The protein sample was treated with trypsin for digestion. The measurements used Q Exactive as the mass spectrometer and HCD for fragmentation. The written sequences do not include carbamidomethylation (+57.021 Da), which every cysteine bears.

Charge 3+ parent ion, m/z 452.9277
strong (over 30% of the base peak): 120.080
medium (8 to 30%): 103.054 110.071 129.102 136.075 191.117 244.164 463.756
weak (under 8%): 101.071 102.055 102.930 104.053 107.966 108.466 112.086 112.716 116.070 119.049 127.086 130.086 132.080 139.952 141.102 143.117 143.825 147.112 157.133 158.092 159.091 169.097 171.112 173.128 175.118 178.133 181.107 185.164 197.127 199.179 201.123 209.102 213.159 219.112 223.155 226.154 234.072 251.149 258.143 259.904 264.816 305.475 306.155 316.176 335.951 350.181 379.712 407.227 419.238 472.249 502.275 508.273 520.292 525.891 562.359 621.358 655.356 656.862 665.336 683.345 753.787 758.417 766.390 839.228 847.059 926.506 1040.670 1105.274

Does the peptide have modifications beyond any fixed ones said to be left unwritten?
No, there is none to report.

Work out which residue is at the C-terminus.
K, that is, lysine.

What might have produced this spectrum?
  FAVIPAHLTYPK - high, 99%

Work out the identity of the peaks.
m/z 147.112: y1
m/z 244.164: y2
m/z 407.227: y3
m/z 508.273: y4
m/z 621.358: y5
m/z 758.417: y6
m/z 379.712: y6++
m/z 926.506: y8
m/z 463.756: y8++
m/z 219.112: b2
m/z 129.102: y1-H2O
m/z 130.086: y1-NH3
m/z 226.154: y2-H2O
m/z 191.117: a2
m/z 141.102: internal PA-CO
m/z 143.117: internal AV-CO
m/z 169.097: internal PA
m/z 171.112: internal AV
m/z 181.107: internal AH-CO
m/z 185.164: internal VI-CO
m/z 209.102: internal AH
m/z 213.159: internal VI
m/z 223.155: internal HL-CO
m/z 251.149: internal HL
m/z 306.155: internal PAH
m/z 419.238: internal IPAH
m/z 683.345: internal PAHLTY
m/z 110.071: imm. H
m/z 120.080: imm. F
m/z 136.075: imm. Y

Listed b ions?
b2.